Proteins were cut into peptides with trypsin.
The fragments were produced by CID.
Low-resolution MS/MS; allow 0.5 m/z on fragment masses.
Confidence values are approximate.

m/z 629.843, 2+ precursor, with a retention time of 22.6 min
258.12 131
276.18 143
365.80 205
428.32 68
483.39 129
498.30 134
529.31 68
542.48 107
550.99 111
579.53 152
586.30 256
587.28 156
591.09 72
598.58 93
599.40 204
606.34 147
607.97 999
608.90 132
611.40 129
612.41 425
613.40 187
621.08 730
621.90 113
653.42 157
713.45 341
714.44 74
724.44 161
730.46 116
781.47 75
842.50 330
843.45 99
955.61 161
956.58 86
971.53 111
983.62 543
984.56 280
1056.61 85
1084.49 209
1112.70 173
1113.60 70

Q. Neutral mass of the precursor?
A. 1257.671 Da, calculated as (m/z − 1.00728) × 2.

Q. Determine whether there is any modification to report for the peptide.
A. Negative.

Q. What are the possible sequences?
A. GARVVGIAGSDEK (secure, 99%)

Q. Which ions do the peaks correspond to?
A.
258.12	y2-H2O
276.18	y2
483.39	b5
606.34	y6
621.08	p-H2O^2
653.42	b7
724.44	b8
781.47	b9
955.61	a11
983.62	b11
984.56	b11 M+1
1112.70	b12 or y11-H2O

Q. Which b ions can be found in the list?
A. b5, b7, b8, b9 and b11.

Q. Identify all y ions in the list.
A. y2 and y6.